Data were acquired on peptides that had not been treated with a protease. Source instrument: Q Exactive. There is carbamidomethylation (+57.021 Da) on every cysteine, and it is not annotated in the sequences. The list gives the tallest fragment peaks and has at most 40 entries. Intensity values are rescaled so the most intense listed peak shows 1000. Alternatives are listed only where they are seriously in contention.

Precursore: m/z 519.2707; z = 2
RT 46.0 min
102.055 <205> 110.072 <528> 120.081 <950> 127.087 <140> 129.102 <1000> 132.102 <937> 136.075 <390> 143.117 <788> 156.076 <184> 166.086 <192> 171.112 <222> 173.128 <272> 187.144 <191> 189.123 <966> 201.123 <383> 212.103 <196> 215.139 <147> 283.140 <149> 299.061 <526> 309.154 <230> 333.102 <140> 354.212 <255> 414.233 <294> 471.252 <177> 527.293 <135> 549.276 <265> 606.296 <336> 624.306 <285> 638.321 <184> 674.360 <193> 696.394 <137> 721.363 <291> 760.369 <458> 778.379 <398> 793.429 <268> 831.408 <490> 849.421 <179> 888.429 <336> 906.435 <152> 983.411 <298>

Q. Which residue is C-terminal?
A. Leucine or isoleucine (L/I)

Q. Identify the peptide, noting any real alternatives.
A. GPGGLGGAGPGAGL 99%

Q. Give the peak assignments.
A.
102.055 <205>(n/a) 110.072 <528>(n/a) 120.081 <950>(n/a) 127.087 <140>(a2) 129.102 <1000>(n/a) 132.102 <937>(y1) 136.075 <390>(n/a) 143.117 <788>(n/a) 156.076 <184>(n/a) 166.086 <192>(n/a) 171.112 <222>(y2-H2O) 173.128 <272>(n/a) 187.144 <191>(n/a) 189.123 <966>(y2) 201.123 <383>(n/a) 212.103 <196>(b3) 215.139 <147>(n/a) 283.140 <149>(int(GAGP)) 299.061 <526>(n/a) 309.154 <230>(n/a) 333.102 <140>(n/a) 354.212 <255>(n/a) 414.233 <294>(y5) 471.252 <177>(y6) 527.293 <135>(n/a) 549.276 <265>(b8-H2O) 606.296 <336>(b9-H2O) 624.306 <285>(b9) 638.321 <184>(n/a) 674.360 <193>(n/a) 696.394 <137>(n/a) 721.363 <291>(b10) 760.369 <458>(b11-H2O) 778.379 <398>(b11) 793.429 <268>(n/a) 831.408 <490>(b12-H2O) 849.421 <179>(b12) 888.429 <336>(b13-H2O) 906.435 <152>(b13) 983.411 <298>(n/a)

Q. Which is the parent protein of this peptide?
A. Elastin (Eln, P54320), residues 83 to 96 (not unique: other genes encoding it, 1).

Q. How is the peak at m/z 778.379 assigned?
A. Peak at m/z 778.379, assigned b11: the first 11 residues (GPGGLGGAGPG), charge 1+.